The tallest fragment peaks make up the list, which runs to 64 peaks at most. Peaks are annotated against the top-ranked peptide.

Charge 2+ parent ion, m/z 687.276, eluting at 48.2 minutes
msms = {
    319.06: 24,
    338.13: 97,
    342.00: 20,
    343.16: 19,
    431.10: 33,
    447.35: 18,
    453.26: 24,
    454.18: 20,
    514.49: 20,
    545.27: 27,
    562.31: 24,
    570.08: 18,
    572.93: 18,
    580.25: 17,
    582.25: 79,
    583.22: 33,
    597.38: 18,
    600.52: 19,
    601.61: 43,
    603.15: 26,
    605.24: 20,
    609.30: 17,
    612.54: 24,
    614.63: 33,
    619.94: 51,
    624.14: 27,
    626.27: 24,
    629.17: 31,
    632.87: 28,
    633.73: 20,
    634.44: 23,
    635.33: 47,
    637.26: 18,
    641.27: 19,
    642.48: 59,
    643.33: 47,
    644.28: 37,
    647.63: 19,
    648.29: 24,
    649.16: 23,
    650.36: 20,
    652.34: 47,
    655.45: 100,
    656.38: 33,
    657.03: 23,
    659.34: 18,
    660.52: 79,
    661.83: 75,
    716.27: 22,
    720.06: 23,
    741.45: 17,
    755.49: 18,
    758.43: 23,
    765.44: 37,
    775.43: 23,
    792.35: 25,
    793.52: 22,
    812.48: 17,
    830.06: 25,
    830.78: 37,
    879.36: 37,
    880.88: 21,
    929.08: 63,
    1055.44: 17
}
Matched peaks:
y2: 338.13
y3: 453.26
y4: 582.25
y6: 812.48
y8: 1055.44
y9^2+: 601.61
b2: 319.06
b3: 447.35
b4: 562.31
b6: 792.35
b4-NH3: 545.27
y4 13C: 583.22
Call: [Carbamidomethyl]-NM[Oxidation]QDMVEDYR
Reliability: highly likely, 85%
Mods: carbamidomethylation on the N-terminus and oxidation on M2
Formula: C54H84N16O22S2
Calculated monoisotopic mass: 1372.5388 Da
Bonds covered: 7 of 9
Protein match: Keratin, type II cytoskeletal 1 (KRT1, P04264)
Protein's organism: Homo sapiens
Residues the ladder does not order: M5-V6, Y9-R10

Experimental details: The sample was sourced from Homo sapiens. The sample: strain: 38HK (HPV38 E6/E7-transformed keratinocytes); material: nuclear protein extract; extract: tandem affinity purification (IgG then calmodulin). Peptides were generated by digestion with trypsin. Mass spectrometer: LTQ Orbitrap Elite. Fragmentation method: CID. Fragment tolerance: 0.5 m/z.